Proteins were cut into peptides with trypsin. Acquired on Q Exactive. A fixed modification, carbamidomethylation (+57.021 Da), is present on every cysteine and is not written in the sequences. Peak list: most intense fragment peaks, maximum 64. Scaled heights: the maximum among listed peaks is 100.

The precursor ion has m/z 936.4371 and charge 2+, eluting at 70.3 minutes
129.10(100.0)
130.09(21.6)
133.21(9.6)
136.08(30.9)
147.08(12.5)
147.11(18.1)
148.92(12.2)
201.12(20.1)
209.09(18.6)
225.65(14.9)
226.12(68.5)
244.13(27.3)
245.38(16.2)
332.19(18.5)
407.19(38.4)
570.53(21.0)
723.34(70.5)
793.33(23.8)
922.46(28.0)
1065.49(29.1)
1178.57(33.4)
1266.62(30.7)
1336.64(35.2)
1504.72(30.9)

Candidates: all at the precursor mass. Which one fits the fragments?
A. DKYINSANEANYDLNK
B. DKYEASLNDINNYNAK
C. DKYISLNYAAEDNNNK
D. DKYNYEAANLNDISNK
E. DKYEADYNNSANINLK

Option B. Matched b and y ions per candidate: 3 for A, 8 for B, 3 for C, 3 for D and 4 for E.

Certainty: firm, 99%
Fragment ions: {"129.10": "y1-H2O", "130.09": "y1-NH3", "136.08": "immonium Y", "147.11": "y1", "201.12": "y2-NH3", "226.12": "b2-H2O", "244.13": "b2", "332.19": "y3", "407.19": "b3", "723.34": "y6", "1065.49": "y9", "1178.57": "y10", "1336.64": "y12"}